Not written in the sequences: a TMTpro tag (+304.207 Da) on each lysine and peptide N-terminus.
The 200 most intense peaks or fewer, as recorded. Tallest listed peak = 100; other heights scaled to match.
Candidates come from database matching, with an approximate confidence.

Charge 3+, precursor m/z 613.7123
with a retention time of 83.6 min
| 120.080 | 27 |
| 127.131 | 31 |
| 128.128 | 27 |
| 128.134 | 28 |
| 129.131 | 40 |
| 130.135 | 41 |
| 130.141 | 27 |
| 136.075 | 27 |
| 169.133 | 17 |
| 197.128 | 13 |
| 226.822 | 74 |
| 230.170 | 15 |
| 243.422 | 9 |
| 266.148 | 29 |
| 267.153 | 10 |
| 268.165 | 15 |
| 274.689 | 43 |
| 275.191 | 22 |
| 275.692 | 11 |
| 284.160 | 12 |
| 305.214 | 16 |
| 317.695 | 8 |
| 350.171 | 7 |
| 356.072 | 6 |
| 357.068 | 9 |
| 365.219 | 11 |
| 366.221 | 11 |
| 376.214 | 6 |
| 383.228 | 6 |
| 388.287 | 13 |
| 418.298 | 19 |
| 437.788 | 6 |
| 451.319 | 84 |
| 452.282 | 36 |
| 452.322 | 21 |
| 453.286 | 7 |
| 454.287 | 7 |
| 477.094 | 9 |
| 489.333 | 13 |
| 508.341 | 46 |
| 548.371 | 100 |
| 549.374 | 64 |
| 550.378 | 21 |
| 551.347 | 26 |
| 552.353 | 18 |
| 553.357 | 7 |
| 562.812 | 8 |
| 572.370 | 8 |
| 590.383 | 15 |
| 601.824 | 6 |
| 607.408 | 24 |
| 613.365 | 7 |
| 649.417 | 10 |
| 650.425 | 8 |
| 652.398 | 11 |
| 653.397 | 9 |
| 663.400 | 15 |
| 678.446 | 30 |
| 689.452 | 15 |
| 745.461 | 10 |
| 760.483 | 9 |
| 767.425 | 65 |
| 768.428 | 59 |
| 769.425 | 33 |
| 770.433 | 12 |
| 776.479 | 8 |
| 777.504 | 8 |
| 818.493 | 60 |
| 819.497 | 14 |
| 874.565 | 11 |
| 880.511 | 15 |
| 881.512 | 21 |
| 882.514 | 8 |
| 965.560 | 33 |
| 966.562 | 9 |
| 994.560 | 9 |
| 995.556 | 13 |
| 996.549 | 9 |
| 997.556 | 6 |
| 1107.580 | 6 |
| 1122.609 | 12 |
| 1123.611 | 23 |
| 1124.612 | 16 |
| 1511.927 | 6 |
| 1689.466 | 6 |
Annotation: 451.319 -> y1, 508.341 -> y2, 607.408 -> y3, 678.446 -> y4, 874.565 -> y6, 437.788 -> y6(2+), 418.298 -> b1, 489.333 -> b2, 590.383 -> b3, 689.452 -> b4, 818.493 -> b5, 965.560 -> b6, 760.483 -> y5-17, 572.370 -> b3-18, 268.165 -> int(PVA), 120.080 -> immonium F, 305.214 -> intact tag, 127.131 -> tag reporter, 128.128 -> tag reporter, 128.134 -> tag reporter, 129.131 -> tag reporter, 130.135 -> tag reporter, 130.141 -> tag reporter, 452.322 -> y1 iso1, 819.497 -> b5 iso1, 966.562 -> b6 iso1
Top candidate: LATVEFPVAVGK, 99%
PTMs: only the fixed ones; Mass error: -0.6 ppm; Intensity explained: 38%; Protein: tRNA pseudouridine synthase C (Bd1519, Q6MMV3); Residues: 174-185; Protein's organism: Bdellovibrio bacteriovorus
Probable co-eluting peptide: FVTDLNQPVSVYMTPK [z=4] - 548.371 -> y2, 551.347 -> b2, 649.417 -> y3, 652.398 -> b3, 767.425 -> b4, 880.511 -> b5, 1122.609 -> b7

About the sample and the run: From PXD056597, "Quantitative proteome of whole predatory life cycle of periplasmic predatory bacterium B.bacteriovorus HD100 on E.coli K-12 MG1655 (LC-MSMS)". The sample material stems from Bdellovibrio bacteriovorus HD100. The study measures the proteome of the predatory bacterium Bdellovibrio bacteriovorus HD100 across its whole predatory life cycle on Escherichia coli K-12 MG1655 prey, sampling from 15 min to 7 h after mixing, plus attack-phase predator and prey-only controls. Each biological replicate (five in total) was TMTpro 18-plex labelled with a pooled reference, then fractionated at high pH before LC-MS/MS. Sample conditions: strain: HD100 and K-12 MG1655; material: cell pellet; genotype: wild type; medium: Ca/HEPES buffer. The digest was prepared with trypsin. Acquired on Orbitrap Fusion Lumos.